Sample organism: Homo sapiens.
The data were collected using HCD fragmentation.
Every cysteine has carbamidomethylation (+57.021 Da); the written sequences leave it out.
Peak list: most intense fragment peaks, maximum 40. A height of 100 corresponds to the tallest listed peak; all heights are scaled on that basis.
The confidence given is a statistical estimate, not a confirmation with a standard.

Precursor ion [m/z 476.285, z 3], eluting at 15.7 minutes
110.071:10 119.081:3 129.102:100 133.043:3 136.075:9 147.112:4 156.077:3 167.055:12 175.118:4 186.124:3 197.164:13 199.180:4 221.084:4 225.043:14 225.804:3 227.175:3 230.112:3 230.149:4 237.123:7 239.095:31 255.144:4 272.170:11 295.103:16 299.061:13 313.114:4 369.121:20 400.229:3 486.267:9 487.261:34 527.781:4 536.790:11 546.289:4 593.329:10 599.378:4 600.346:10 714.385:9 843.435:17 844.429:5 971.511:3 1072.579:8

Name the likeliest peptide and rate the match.
KIITKENISQPR
Match confidence: 99%

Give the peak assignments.
175.118 is y1+, 272.170 is y2+, 400.229 is y3+, 487.261 is y4+, 600.346 is y5+, 714.385 is y6+, 843.435 is y7+, 971.511 is y8+, 486.267 is y8++, 1072.579 is y9+, 536.790 is y9++, 593.329 is y10++, 255.144 is y2-NH3+, 527.781 is y9-H2O++

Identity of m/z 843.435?
The signal at m/z 843.435 is annotated y7+: the last 7 residues (ENISQPR), charge 1+.

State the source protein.
Pro-epidermal growth factor (EGF, P01133), residues 590 to 601.

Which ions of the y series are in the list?
y1, y2, y3, y4, y5, y6, y7, y8, y9 and y10.